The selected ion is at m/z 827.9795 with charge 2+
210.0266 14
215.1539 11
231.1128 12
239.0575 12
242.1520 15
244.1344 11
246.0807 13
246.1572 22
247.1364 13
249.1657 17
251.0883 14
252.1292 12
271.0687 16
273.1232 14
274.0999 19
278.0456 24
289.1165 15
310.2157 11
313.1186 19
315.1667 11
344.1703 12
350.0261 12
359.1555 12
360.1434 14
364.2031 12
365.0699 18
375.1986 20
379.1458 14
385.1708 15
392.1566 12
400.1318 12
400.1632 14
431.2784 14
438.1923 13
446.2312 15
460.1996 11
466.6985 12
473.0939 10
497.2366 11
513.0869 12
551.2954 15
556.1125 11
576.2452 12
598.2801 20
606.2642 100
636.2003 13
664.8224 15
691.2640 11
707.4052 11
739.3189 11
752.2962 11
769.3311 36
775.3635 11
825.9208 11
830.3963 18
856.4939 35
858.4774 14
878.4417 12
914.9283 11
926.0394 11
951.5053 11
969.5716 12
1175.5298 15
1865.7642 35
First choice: TQILQKSGLKFYTK
Conf.: tentative, 60%
Close rivals: something else, tentative, 40%
Measured neutral mass: 1653.944 Da
What each peak is: b8 = 856.4939, b9 = 969.5716

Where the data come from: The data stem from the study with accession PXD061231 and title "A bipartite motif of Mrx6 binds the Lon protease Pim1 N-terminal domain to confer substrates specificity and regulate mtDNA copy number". The sample is from Saccharomyces cerevisiae. The sample: material: mitochondria. For digestion, trypsin was used. Spectra from impact II. The peak lists were processed by MaxQuant, which moves fragments of known charge to their 1+ m/z.